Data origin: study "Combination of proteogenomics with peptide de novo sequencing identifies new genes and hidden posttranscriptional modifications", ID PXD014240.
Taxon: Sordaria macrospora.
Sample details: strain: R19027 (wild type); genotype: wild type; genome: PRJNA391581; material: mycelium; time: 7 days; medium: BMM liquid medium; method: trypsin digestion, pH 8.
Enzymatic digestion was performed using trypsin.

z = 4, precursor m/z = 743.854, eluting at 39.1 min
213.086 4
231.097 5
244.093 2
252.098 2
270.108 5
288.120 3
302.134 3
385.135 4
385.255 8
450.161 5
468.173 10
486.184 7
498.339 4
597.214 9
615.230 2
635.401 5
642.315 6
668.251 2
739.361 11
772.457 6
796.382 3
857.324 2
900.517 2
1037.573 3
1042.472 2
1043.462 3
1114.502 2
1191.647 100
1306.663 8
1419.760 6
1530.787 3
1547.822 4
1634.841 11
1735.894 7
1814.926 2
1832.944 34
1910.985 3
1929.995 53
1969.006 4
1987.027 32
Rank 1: (-17.03)-QSGETEANGEGPPTSQLDPGHQHHLPLR
P(correct): 0.99
Modifications: cyclisation to pyroglutamate on the N-terminus | Calculated mass: 2971.3809 Da | Intensity explained: 90% | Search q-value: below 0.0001 | From protein: Uncharacterized protein (SMACR_03447, A0A8S8ZQ79) | Location: 191-218 | Organism: Sordaria macrospora | Residues whose order the peaks leave open: Q1-E4, A7-G9, P19-G20, P26-R28
Assigned peaks:
213.086 4 int. DP
231.097 5 int. ET
244.093 2 int. GEG
252.098 2 ?
270.108 5 int. DPG
288.120 3 int. GET
302.134 3 int. TEA
385.135 4 b(4)
385.255 8 y(3)
450.161 5 ?
468.173 10 b(5)-H2O
486.184 7 b(5)
498.339 4 y(4)
597.214 9 b(6)-H2O
615.230 2 b(6)
635.401 5 y(5)
642.315 6 ?
668.251 2 b(7)-H2O
739.361 11 ?
772.457 6 y(6)
796.382 3 ?
857.324 2 b(9)
900.517 2 y(7)
1037.573 3 y(8)
1042.472 2 ?
1043.462 3 ?
1114.502 2 ?
1191.647 100 y(10)
1306.663 8 y(11)
1419.760 6 y(12)
1530.787 3 y(13)-NH3
1547.822 4 y(13)
1634.841 11 y(14)
1735.894 7 y(15)
1814.926 2 y(16)-H2O
1832.944 34 y(16)
1910.985 3 ?
1929.995 53 y(17)
1969.006 4 y(18)-H2O
1987.027 32 y(18)